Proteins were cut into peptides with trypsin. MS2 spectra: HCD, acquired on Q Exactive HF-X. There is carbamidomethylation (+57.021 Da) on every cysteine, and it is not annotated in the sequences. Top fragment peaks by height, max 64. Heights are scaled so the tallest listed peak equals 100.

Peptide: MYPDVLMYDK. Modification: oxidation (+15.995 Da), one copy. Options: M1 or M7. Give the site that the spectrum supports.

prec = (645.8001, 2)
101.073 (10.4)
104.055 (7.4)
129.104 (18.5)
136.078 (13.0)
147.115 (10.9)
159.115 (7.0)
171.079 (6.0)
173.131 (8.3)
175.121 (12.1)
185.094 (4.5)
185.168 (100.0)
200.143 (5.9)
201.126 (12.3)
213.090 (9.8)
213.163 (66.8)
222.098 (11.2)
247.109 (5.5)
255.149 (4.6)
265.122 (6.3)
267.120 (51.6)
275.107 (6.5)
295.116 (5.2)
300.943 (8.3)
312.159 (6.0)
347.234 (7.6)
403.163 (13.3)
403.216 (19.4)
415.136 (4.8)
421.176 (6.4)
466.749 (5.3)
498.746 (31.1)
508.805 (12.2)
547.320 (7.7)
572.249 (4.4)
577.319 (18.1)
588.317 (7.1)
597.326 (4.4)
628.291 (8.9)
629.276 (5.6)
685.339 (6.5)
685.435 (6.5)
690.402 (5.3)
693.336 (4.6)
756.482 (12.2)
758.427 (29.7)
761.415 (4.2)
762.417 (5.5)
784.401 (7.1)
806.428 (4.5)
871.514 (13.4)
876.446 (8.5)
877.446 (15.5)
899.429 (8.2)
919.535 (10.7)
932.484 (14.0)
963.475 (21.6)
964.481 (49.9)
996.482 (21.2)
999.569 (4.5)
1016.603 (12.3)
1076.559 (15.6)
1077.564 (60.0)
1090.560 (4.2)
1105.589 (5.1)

So it is M7: MYPDVLM[Oxidation]YDK. Supporting ion data: y8^2 at 498.746, y7 at 899.429 and y8 at 996.482. Fit: M7, not M1.

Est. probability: 99%
Fragment ions:
immonium M: 104.055
y1-H2O: 129.104
immonium Y: 136.078
y1: 147.115
a2: 267.120
b2: 295.116
y8-CH4SO^2: 466.749
y8^2: 498.746
y4: 572.249
y5: 685.339
y6: 784.401
y7: 899.429
y8-CH4SO: 932.484
y8: 996.482
Likely also present: LVISDDVAETVK (2+), giving b2 213.163, y3 347.234, y5 547.320, y7 761.415, y8 876.446, y9 963.475, y10 1076.559